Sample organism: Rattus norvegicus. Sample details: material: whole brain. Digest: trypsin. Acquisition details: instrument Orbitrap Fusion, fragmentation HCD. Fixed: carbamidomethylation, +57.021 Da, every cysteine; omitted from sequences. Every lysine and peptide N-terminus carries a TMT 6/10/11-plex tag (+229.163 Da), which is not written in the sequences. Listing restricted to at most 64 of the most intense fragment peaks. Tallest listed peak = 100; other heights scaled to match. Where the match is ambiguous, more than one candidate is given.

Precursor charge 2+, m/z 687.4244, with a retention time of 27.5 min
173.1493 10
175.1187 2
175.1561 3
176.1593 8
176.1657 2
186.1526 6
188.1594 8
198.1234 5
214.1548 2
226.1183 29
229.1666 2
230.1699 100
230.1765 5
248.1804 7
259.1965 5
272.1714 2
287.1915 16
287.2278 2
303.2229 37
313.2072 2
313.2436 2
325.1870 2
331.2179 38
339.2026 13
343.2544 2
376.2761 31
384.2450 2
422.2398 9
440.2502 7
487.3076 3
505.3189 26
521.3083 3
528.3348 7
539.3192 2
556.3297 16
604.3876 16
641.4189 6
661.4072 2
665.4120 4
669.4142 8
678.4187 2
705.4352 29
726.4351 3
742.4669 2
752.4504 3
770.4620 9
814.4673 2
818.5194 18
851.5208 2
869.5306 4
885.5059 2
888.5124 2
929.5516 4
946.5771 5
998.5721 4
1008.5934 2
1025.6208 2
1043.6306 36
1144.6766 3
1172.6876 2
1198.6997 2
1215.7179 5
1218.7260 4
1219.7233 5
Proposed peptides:
1. TPQLTVEK (prob. 99%)
Modifications: only the fixed ones | Monoisotopic mass: 1372.8332 Da | Mass error: +0.8 ppm | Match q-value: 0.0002 | Order not fixed by the main ion series: none
Peak assignments: 230.1699 is cleaved tag | 331.2179 is b1 | 303.2229 is a1 | 1043.6306 is y7 | 376.2761 is y1 | 226.1183 is PQ internal | 705.4352 is y4 | 505.3189 is y2 | 818.5194 is y5 | 604.3876 is y3 | 556.3297 is b3 | 339.2026 is PQL internal | 770.4620 is b5 | 669.4142 is b4 | 528.3348 is a3 | 440.2502 is PQLT internal | 641.4189 is a4 | 946.5771 is y6 | 198.1234 is PQ-CO internal | 998.5721 is b7 | 929.5516 is y6-NH3 | 869.5306 is b6 | 487.3076 is y2-H2O | 752.4504 is b5-H2O | 1025.6208 is y7-H2O | 539.3192 is PQLTV internal | 678.4187 is parent-H2O++ | 851.5208 is b6-H2O | 742.4669 is a5